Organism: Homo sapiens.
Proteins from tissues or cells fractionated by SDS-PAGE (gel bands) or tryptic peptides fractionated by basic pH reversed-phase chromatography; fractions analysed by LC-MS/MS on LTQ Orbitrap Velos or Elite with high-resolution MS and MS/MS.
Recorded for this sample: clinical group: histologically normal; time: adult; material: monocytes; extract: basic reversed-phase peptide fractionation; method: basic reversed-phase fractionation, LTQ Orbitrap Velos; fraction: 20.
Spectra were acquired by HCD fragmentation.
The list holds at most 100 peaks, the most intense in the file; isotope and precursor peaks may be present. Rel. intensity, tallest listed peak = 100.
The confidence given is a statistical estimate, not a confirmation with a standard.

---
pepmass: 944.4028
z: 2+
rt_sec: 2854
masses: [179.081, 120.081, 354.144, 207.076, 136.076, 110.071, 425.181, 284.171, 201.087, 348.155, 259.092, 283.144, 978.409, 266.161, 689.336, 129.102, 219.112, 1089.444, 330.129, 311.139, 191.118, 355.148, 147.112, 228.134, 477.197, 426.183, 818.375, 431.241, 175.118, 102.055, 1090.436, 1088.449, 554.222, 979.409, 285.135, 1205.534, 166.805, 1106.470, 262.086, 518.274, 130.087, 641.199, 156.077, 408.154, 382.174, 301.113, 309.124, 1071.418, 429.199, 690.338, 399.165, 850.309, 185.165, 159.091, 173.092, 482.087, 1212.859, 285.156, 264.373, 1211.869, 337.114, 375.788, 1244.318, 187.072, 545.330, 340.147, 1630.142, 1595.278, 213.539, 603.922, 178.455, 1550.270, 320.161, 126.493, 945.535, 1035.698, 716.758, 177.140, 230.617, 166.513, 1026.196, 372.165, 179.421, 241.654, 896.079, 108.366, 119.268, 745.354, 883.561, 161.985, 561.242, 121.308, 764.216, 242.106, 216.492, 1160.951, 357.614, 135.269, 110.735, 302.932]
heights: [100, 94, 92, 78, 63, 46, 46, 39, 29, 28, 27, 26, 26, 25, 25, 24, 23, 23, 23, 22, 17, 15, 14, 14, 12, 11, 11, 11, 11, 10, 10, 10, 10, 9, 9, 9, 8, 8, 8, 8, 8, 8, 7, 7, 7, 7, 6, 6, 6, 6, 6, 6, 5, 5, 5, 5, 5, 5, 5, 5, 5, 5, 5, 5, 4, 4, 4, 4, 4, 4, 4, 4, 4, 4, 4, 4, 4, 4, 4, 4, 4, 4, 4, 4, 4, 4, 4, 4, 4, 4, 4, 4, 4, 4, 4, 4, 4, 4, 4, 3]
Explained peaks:
mz,ion
147.11,y(1) +K
284.17,y(2) +H
431.24,y(3) +F
518.27,y(4) +S
689.34,y(6) +GN
818.38,y(7) +E
978.41,y(8) +C[Carbamidomethyl]
1106.47,y(9) +Q
1205.53,y(10) +V
207.08,b(1) +[Carbamyl]-Y
354.14,b(2) +F
425.18,b(3) +A
554.22,b(4) +E
129.10,y(1)-H2O
130.09,y(1)-NH3
266.16,y(2)-H2O
1088.45,y(9)-H2O
1089.44,y(9)-NH3
179.08,a(1)
173.09,internal AE-CO
187.07,internal EG
191.12,internal FA-CO
201.09,internal AE
219.11,internal FA
228.13,internal VQ
259.09,internal EE
285.14,internal FH
301.11,internal EGN
330.13,internal AEE
348.16,internal FAE
372.17,internal SFH
429.20,internal AEEV
477.20,internal FAEE
102.06,imm E
110.07,imm H
120.08,imm F
136.08,imm Y
355.15,b(2) iso1
426.18,b(3) iso1
690.34,y(6) iso1
979.41,y(8) iso1
Leading candidate: [Carbamyl]-YFAEEVQC[Carbamidomethyl]EGNSFHK 99%
Formula: C82H114N22O28S
Monoisotopic mass: 1886.7894 Da
Bond coverage: 13 of 14
Protein match: Cysteine and glycine-rich protein 1 (CSRP1, P21291)
Location: 18-32
Taxon: Homo sapiens
Measured neutral mass: 1886.791 Da